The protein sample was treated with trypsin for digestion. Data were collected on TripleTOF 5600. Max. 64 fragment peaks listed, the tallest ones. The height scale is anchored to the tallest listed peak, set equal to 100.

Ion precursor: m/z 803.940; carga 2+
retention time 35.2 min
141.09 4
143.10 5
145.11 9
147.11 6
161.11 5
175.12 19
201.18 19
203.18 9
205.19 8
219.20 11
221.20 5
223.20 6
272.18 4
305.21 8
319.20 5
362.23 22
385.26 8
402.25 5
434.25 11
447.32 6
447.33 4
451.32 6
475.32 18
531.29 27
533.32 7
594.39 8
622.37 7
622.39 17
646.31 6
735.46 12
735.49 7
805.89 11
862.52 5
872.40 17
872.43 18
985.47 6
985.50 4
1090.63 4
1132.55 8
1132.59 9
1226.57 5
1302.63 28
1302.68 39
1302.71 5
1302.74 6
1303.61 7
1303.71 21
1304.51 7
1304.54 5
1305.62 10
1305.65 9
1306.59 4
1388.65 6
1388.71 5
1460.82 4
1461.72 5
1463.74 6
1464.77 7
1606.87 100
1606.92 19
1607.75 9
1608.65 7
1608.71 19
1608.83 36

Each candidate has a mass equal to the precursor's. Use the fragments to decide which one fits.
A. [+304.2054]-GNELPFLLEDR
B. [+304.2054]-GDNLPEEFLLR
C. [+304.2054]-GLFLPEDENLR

The answer is C.

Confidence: secure
Assigned peaks:
- 175.12: y1
- 305.21: cleaved tag
- 362.23: b1
- 402.25: y3
- 447.32: a2
- 475.32: b2
- 531.29: y4
- 594.39: a3
- 622.39: b3
- 646.31: y5
- 735.46: b4
- 872.40: y7
- 985.50: y8
- 1132.55: y9
- 1302.68: b9-NH3
- 1606.87: p